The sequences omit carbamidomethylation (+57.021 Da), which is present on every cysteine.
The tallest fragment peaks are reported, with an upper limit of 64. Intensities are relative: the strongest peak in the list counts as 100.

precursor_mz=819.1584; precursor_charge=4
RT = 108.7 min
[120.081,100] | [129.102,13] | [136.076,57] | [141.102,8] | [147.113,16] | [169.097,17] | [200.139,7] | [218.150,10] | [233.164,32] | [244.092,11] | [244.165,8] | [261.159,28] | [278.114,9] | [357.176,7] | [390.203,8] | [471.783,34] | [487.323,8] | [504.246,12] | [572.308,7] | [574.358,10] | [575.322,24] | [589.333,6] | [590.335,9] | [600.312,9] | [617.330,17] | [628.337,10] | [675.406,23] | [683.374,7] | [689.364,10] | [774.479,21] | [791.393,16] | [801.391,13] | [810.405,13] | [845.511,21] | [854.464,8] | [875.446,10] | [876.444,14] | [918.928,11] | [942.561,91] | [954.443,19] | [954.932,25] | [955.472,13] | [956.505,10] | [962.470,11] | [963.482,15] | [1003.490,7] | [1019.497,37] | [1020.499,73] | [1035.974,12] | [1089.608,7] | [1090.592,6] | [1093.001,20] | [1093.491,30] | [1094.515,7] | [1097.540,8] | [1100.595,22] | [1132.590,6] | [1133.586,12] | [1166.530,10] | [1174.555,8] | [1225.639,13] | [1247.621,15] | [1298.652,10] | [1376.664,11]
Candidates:
1) KGDVDIYPDGNPGHWANAYNFPAVTSGAVLK | 50%
2) KGDVDIYPDGNPGHWANAYNFPAVTSGAVIK | 50%
Mass alone cannot separate the I and L versions.
Peak assignments for the first candidate: {"120.081": "immonium F", "129.102": "y1-H2O", "136.076": "immonium Y", "147.113": "y1", "169.097": "b2-NH3", "244.165": "y5^2", "278.114": "internal YN", "471.783": "y10^2", "487.323": "y5", "574.358": "y6", "628.337": "b6", "675.406": "y7", "774.479": "y8", "791.393": "b7", "845.511": "y9", "918.928": "b17^2", "942.561": "y10", "954.443": "b18^2", "1003.490": "b9", "1035.974": "b19^2", "1093.001": "b20^2", "1166.530": "b21^2", "1174.555": "b11"}
Probable co-eluting peptide: FLENLGSWNPM(+15.99)LAK (2+, m/z 818.41): y2 218.150, b2 261.159, b3 390.203, b4 504.246, y5 575.322, b5 617.330, y6 689.364, y7 875.446, y9 1019.497, y10 1132.590

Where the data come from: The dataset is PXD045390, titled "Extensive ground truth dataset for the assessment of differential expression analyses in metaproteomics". FASP (pure cultures, matrix 1) or S-Trap (matrices 2, 3) lysis and tryptic digestion, C18 desalting; peptides mixed at defined ratios; 1 µg on 75 cm C18 nanoLC, 140 min gradient, Orbitrap Exploris 480 DDA top15. The proteins were cleaved with trypsin. Acquired on Orbitrap Exploris 480 with HCD.